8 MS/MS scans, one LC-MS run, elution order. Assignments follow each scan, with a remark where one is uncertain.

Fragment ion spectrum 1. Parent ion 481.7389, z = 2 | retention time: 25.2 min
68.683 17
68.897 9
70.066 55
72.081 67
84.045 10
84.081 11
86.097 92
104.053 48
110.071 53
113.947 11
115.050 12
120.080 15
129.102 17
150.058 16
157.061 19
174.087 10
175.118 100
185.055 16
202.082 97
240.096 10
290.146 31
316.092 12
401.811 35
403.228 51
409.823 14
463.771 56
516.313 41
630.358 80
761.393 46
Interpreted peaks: y1 +R (175.118), y2 +D (290.146), y3 +I (403.228), y4 +L (516.313), y5 +N (630.358), y6 +M (761.393), b2 +SN (202.082), b2-NH3 (185.055), b3-NH3 (316.092), a2 (174.087), immonium L/I (86.097), immonium M (104.053)
Matches:
1. SNMNLIDR [very high, 99%]
Formula: C38H67N13O14S
Precursor mass error: -1.9 ppm
Neutral mass: 961.463 Da

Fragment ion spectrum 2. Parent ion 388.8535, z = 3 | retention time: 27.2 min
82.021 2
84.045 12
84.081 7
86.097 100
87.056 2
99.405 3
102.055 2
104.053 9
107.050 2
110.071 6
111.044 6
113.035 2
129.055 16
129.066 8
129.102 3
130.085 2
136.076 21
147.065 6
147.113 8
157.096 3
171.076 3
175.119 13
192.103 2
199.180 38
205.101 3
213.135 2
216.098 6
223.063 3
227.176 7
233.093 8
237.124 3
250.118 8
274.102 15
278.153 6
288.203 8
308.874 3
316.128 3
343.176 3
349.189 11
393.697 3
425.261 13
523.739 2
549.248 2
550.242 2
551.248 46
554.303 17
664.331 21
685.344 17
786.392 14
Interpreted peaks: y1 +R (175.119), y2 +I (288.203), y3 +H (425.261), y3²⁺ (213.135), y4 +E (554.303), y5 +M (685.344), y5²⁺ (343.176), y6 +T (786.392), y6²⁺ (393.697), b2 +TN (216.098), y8-NH3²⁺ (523.739), internal TM-CO (205.101), internal TM (233.093), immonium E-H2O (84.045), immonium L/I (86.097), immonium N (87.056), immonium E (102.055), immonium M (104.053), immonium H (110.071), immonium Y (136.076)
Matches:
1. TNYTMEHIR [very high, 99%]
Formula: C49H77N15O16S
Precursor mass error: -0.6 ppm
Neutral mass: 1163.539 Da

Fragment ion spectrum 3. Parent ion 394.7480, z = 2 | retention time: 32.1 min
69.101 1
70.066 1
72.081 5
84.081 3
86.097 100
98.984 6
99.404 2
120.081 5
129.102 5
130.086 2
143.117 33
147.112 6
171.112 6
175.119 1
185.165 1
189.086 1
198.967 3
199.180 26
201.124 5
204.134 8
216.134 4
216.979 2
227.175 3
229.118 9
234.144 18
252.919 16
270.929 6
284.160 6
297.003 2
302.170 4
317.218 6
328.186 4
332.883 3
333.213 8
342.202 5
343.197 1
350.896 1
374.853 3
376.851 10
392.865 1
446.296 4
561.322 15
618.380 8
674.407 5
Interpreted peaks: y1 +K (147.112), y2 +S (234.144), y3 +V (333.213), y4 +I (446.296), y5 +D (561.322), y6 +L (674.407), b2 +LL (227.175), b3 +D (342.202), y1-H2O (129.102), y1-NH3 (130.086), y2-H2O (216.134), a2 (199.180), internal LD-CO (201.124), internal LD (229.118), internal DIV (328.186), immonium V (72.081), immonium K-NH3 (84.081), immonium L/I (86.097)
Matches:
1. LLDIVSK picked at isotope +1 [low, 45%]
2. IIDLVSK picked at isotope +1 [low, 45%]
These differ only by I and L, which have the same mass.
Neutral mass: 787.481 Da (M+1 peak)

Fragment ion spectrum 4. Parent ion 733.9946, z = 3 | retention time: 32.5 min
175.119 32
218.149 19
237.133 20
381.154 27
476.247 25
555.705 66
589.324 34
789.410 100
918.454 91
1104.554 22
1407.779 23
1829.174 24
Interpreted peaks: y1 +R (175.119), y4 +SVD (476.247), y7 +AEL (789.410), y8 +E (918.454), y10 +SV (1104.554), b3 +ENH (381.154), internal HV (237.133)
Matches:
1. ENHVTN(deam)GNNDSVEAELSVDR [moderate, 65%]
2. ENHVTNGN(deam)NDSVEAELSVDR [very low, 15%]
3. ENHVTNGNN(deam)DSVEAELSVDR [very low, 10%]
Neutral mass: 2198.962 Da

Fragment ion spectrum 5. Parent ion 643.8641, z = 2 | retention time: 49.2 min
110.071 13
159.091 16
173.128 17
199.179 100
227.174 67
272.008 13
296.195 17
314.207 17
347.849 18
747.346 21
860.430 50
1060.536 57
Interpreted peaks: y6 (747.346), y7 +I (860.430), y9 +SL (1060.536), b2 +IL (227.174), b3 +S (314.207), b3-H2O (296.195), a2 (199.179)
Matches:
1. ILSLIEENIDK [high, 90%]
Formula: C57H99N13O20
Precursor mass error: +0.6 ppm
Neutral mass: 1285.714 Da

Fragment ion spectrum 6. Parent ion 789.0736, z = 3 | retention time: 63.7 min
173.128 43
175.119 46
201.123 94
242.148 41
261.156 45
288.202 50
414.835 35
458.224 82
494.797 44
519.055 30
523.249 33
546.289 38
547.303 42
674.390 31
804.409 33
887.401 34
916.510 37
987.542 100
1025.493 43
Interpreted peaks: y1 +R (175.119), y2 +I (288.202), y4 +EE (546.289), y5 +K (674.390), y7 +EL (916.510), y8 +A (987.542), y17²⁺ (1025.493), b2 +IS (201.123), a2 (173.128)
Matches:
1. ISLSNNEKDDFIAELKEEIR picked at isotope +2 [moderate, 80%]
2. ISLSNNEQDDFIAELKEEIR picked at isotope +2 [very low, 10%]
Different peptides fit this precursor.
Neutral mass: 2364.199 Da (M+2 peak)

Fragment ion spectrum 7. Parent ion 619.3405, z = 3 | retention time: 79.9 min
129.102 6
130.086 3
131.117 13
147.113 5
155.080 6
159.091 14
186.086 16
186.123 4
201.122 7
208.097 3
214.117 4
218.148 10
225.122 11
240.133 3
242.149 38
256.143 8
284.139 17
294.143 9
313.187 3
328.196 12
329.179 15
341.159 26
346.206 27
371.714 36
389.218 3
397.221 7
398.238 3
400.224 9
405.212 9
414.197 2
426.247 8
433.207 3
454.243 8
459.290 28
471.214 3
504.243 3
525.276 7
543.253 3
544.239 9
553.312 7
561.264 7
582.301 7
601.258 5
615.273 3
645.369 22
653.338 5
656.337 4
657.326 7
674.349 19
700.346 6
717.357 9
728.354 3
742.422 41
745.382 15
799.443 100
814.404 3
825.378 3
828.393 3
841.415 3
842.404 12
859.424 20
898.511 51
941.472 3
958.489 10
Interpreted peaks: y1 +K (147.113), y2 +A (218.148), y3 +Q (346.206), y4 +I (459.290), y5 +W (645.369), y6 +P (742.422), y6²⁺ (371.714), y7 +G (799.443), y7²⁺ (400.224), y8 +V (898.511), b2 +LQ (242.149), b3 +F (389.218), b5 +GN(deam) (561.264), b6 +L (674.349), b7 +A (745.382), b8 +N (859.424), b9 +V (958.489), y1-H2O (129.102), y1-NH3 (130.086), y2-NH3 (201.122), y3-H2O (328.196), y3-NH3 (329.179), b2-NH3 (225.122), b5-H2O (543.253), b5-NH3 (544.239), b6-H2O (656.337), b6-NH3 (657.326), b7-NH3 (728.354), b8-H2O (841.415), b8-NH3 (842.404), b9-NH3 (941.472), internal GP (155.080), internal AN (186.086), internal NV-CO (186.123), internal NV (214.117), internal PW-CO (256.143), internal PW (284.139), internal NVV (313.187), internal GPW (341.159), internal PWI (397.221), internal LANV (398.238), internal N(deam)LAN (414.197), internal FGN(deam)L (433.207), internal GPWI (454.243), internal PWIQ (525.276), immonium W (159.091)
Matches:
1. LQFGN(deam)LANVVGPWIQAK [high, 95%]
Formula: C87H134N22O23
Precursor mass error: +0.2 ppm
Neutral mass: 1855.000 Da

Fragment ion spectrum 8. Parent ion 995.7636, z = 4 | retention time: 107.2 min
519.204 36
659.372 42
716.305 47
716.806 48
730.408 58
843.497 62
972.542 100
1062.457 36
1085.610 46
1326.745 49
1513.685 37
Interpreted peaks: y5 (659.372), y6 +A (730.408), y7 +L (843.497), y8 +E (972.542), y9 +L (1085.610), y12 +GAL (1326.745), b12²⁺ (716.305), b12²⁺ M+1 (716.806)
Matches:
1. MIVMASHM(ox)QEQEVGDGTNFVLVFAGALLELAEELLR picked at isotope +3 [very low, 25%]
2. MIVM(ox)ASHMQEQEVGDGTNFVLVFAGALLELAEELLR picked at isotope +3 [very low, 25%]
3. M(ox)IVMASHMQEQEVGDGTNFVLVFAGALLELAEELLR picked at isotope +3 [very low, 10%]
These differ only in where the modification sits.
Neutral mass: 3979.025 Da (M+3 peak)

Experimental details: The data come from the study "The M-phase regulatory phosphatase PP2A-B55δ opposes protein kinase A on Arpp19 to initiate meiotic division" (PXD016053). Taxonomy: Xenopus laevis. The peptides come from proteins digested with trypsin. Instrument for these spectra: Q Exactive Plus.